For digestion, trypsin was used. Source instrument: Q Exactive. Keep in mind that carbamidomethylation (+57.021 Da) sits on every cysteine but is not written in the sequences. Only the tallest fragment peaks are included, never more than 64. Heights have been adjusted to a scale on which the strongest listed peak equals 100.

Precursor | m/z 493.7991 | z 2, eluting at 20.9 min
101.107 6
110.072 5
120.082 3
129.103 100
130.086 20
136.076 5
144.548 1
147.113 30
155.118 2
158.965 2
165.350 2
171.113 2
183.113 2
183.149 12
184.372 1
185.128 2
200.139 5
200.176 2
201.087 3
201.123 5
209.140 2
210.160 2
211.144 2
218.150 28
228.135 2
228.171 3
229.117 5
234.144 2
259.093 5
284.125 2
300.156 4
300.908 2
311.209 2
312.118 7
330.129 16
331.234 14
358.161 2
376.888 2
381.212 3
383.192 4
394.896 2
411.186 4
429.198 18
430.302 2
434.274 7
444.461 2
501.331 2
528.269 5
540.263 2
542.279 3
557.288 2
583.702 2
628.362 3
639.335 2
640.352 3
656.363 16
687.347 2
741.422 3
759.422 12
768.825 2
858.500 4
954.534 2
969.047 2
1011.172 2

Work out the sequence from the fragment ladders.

The precursor at m/z 493.7991, charge 2+, has a neutral mass of 985.584 Da.

y ions, from the C-terminus, starting at water plus a proton (19.018):
y1 147.113: +128.095 = K
y2 218.150: +71.037 = A
y3 331.234: +113.084 = L/I
y4 430.302: +99.068 = V
y ion 759.422: +329.120 = an unassigned stretch
y ion 858.500: +99.078 = V
Step from the final y ion to the whole peptide (MH+): 128.09 = K

From a start of one proton (1.007), the b ions read from the N-terminal end:
b2 228.171: +227.164 = tentatively K + V, order unknown
b ion 557.288: +329.117 = an unassigned stretch
b ion 656.363: +99.075 = V
Gap between the last b ion and the whole peptide (MH+, less water): 312.22 = a gap consistent with R + R

That gives KV[329.117]VLAK; these steps do not settle the rest. L stands for leucine or isoleucine, which have the same mass.

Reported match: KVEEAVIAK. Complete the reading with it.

EEA weighs 329.122, for the gap of 329.117.
Total: 985.581 Da calculated, 985.584 Da from the precursor.

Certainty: secure, 99%
What each peak is:
129.10,y1-H2O
147.11,y1
218.15,y2
130.09,y1-NH3
429.20,internal-VEEA
656.36,b6
330.13,internal-EEA
331.23,y3
759.42,y7
312.12,internal-EEA-H2O
101.11,a1
201.12,y2-NH3
200.14,y2-H2O
300.16,internal-EAV
858.50,y8
228.17,b2
741.42,y7-H2O
540.26,b5-NH3
557.29,b5
639.34,b6-NH3
210.16,b2-H2O
430.30,y4
200.18,a2
358.16,internal-VEE
211.14,b2-NH3